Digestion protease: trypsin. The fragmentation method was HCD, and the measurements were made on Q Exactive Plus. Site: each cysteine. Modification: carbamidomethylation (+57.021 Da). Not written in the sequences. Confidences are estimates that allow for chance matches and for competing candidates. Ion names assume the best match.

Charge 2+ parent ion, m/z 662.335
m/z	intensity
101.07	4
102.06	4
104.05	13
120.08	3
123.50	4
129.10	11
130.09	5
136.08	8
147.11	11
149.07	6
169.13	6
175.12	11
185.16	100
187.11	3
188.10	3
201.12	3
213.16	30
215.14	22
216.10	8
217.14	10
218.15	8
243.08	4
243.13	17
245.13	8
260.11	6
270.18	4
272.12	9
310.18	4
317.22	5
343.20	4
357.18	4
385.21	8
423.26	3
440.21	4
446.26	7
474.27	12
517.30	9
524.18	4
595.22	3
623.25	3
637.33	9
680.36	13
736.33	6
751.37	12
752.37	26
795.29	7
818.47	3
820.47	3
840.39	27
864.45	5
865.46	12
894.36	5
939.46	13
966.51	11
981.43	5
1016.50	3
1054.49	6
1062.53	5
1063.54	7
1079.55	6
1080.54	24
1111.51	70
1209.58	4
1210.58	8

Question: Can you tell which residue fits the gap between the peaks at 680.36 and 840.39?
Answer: The difference is 160.03, which corresponds to cysteine (C) with carbamidomethylation, residue mass 160.03.

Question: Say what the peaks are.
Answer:
147.11,y1 +K
218.15,y2 +A
317.22,y3 +V
446.26,y4 +E
517.30,y5 +A
680.36,y6 +Y
840.39,y7 +C
939.46,y8 +V
1054.49,y9 +D
1111.51,y10 +G
1210.58,y11 +V
213.16,b2 +LV
270.18,b3 +G
385.21,b4 +D
129.10,y1-H2O
130.09,y1-NH3
201.12,y2-NH3
185.16,a2
260.11,int(VC)
272.12,int(VGD)
524.18,int(CYAE)
102.06,imm. E
136.08,imm. Y

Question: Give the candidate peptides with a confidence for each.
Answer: LVGDVCYAEVAK, very high, 99%
Probably co-isolated: LENTLNYGLER (2+), giving y1 175.12, b2 243.13, b3 357.18, y4 474.27, y5 637.33, y6 751.37, y9 1079.55